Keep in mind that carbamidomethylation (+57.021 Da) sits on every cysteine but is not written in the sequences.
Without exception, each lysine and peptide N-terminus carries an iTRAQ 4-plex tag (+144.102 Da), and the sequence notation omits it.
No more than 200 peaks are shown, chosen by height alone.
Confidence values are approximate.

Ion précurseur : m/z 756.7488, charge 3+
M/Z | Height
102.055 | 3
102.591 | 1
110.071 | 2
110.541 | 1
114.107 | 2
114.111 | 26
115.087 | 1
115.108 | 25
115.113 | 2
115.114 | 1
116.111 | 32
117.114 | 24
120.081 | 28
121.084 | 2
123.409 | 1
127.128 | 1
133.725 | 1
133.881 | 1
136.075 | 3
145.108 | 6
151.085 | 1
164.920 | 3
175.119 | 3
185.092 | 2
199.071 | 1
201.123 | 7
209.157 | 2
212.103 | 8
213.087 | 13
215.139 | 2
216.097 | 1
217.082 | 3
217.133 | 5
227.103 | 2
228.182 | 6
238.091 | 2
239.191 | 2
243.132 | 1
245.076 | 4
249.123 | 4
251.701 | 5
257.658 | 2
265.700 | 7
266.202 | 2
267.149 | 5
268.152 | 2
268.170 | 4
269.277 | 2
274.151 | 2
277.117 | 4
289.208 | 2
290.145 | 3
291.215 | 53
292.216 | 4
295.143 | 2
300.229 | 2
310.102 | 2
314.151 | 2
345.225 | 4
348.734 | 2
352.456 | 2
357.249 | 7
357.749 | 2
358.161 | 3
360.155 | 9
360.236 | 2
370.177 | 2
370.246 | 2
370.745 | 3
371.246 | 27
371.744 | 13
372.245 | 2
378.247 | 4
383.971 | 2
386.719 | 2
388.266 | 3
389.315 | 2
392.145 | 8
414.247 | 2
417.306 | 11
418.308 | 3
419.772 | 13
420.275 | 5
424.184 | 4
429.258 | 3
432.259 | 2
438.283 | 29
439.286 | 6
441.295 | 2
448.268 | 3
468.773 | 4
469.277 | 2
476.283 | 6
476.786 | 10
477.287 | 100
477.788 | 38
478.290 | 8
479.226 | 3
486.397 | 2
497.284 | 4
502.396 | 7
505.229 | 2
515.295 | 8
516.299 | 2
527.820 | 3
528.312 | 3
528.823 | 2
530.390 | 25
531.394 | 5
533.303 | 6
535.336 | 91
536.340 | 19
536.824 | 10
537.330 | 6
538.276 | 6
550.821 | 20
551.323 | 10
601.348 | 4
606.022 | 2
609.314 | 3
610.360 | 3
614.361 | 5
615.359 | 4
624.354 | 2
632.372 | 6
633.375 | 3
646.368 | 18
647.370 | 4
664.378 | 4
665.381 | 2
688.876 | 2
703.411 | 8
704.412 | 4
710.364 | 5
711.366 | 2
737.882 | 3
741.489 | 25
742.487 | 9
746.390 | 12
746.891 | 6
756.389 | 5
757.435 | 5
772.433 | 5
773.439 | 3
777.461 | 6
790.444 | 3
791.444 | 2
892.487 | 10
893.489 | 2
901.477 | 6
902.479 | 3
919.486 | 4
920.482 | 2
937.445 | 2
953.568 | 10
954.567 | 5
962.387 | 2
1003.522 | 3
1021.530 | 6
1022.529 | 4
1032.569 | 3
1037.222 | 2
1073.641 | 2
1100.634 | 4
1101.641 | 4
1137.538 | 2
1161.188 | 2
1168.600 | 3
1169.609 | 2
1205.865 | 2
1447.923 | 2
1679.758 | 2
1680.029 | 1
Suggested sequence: KIPNPDFFEDLEPFK
Certainty: 99%
PTMs: only the fixed ones; Theoretical neutral mass: 2267.2203 Da; Protein: Calnexin (Canx, P35564); Neutral mass: 2267.225 Da; Order not fixed by the main ion series: P3-N4
Labelled peaks: 102.055 E immonium, 114.107 reporter, 114.111 reporter, 115.108 reporter, 115.113 reporter, 115.114 reporter, 116.111 reporter, 117.114 reporter, 120.081 F immonium, 121.084 F immonium iso1, 145.108 intact tag, 185.092 PD-CO internal, 209.157 b1²⁺, 212.103 PN internal, 213.087 PD internal, 215.139 LE-CO internal, 217.082 ED-CO internal, 227.103 EP internal, 243.132 LE internal, 245.076 ED internal, 249.123 FE-CO internal, 265.700 b2²⁺, 266.202 b2²⁺ iso1, 267.149 FF-CO internal, 268.152 FF-CO internal iso1, 268.170 y3²⁺, 277.117 FE internal, 291.215 y1, 292.216 y1 iso1, 295.143 FF internal, 358.161 EDL internal, 360.155 PDF internal, 371.246 b4²⁺, 371.744 b4²⁺ iso1, 372.245 b4²⁺ iso2, 389.315 a1, 392.145 FED internal, 417.306 b1, 418.308 b1 iso1, 419.772 b5²⁺, 420.275 y2-H2O, 424.184 FFE internal, 438.283 y2, 439.286 y2 iso1, 468.773 b6-NH3²⁺, 469.277 b6-NH3²⁺ iso1, 477.287 b6²⁺, 477.788 b6²⁺ iso1, 478.290 b6²⁺ iso2, 502.396 a2, 505.229 FEDL internal, 530.390 b2, 531.394 b2 iso1, 535.336 y3, 536.340 y3 iso1, 550.821 b7²⁺, 551.323 b7²⁺ iso1, 624.354 b8²⁺, 646.368 y4-H2O, 647.370 y4-H2O iso1, 664.378 y4, 665.381 y4 iso1, 688.876 b9²⁺, 737.882 b10-NH3²⁺, 741.489 b4, 742.487 b4 iso1, 746.390 b10²⁺, 746.891 b10²⁺ iso1, 777.461 y5, 892.487 y6, 893.489 y6 iso1, 953.568 b6, 954.567 b6 iso1, 1003.522 y7-H2O, 1021.530 y7, 1022.529 y7 iso1, 1100.634 b7, 1101.641 b7 iso1, 1168.600 y8, 1169.609 y8 iso1

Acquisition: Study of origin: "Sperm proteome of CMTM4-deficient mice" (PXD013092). Sample origin: Mus musculus. Sample details: material: sperm; itraq mix: Cmtm4 knockout and wild type. The peptides result from digestion with trypsin. Note that the instrument was Q Exactive.